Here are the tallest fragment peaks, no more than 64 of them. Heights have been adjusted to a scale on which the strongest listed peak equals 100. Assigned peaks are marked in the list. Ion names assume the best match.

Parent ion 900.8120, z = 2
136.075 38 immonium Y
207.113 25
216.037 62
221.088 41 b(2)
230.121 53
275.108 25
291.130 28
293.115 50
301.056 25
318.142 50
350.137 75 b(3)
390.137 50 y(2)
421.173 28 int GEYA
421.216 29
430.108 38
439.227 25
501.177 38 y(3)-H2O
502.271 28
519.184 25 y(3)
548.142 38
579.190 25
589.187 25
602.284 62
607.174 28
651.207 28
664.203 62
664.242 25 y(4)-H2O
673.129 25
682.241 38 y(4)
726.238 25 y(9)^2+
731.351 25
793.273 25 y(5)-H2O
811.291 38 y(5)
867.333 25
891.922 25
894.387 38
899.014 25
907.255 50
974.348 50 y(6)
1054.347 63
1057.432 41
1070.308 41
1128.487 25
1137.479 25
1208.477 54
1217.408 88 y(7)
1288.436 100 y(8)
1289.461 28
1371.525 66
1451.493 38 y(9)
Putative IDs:
  YGEYAY(ph)YEYEY(ph)K: 0.50
  YGEY(ph)AYYEYEY(ph)K: 0.45
Observed mass: 1799.609 Da

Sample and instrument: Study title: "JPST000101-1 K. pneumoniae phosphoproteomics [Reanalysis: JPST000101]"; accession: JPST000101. The sample was sourced from Klebsiella pneumoniae. Phosphoproteomics of bacteria using a phosphopeptide enrichment protocol designed to identify over 1000 phosphopeptides from a single bacterial sample, used to define serine/threonine phosphorylation motifs. Recorded for this sample: extract: phosphopeptide enrichment. Proteins were digested with trypsin. Analysis was carried out on TripleTOF 5600.